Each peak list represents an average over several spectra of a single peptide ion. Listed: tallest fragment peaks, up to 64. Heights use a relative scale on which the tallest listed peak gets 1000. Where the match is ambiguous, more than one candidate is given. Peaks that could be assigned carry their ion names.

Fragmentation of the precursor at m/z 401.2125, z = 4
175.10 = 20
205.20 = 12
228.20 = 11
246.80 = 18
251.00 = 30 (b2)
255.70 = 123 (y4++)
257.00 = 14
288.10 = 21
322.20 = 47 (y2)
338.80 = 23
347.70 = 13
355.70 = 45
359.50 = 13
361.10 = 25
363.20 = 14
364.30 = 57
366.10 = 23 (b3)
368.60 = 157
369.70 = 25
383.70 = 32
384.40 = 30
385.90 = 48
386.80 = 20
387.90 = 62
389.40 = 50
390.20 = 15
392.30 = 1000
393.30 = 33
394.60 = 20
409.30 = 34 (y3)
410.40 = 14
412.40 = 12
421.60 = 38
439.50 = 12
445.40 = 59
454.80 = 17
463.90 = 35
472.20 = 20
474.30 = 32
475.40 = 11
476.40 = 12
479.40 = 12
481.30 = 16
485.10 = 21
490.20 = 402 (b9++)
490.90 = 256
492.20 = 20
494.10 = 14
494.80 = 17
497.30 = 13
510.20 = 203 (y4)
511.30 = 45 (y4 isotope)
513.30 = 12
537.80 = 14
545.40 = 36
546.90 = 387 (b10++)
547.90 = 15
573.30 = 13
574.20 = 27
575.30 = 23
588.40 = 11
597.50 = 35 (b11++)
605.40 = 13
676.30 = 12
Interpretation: IHDKPSTEAITSFR
Estimated confidence: almost certain, 99%
Theoretical neutral mass: 1600.8209 Da
Protein match: Ribonuclease R (rnr, P21499)
Position in protein: 485-498
Protein's organism: Escherichia coli

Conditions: The sample derives from Escherichia coli. Spectra were acquired by CID fragmentation. Fragment masses are of low resolution, good to about 0.5 m/z.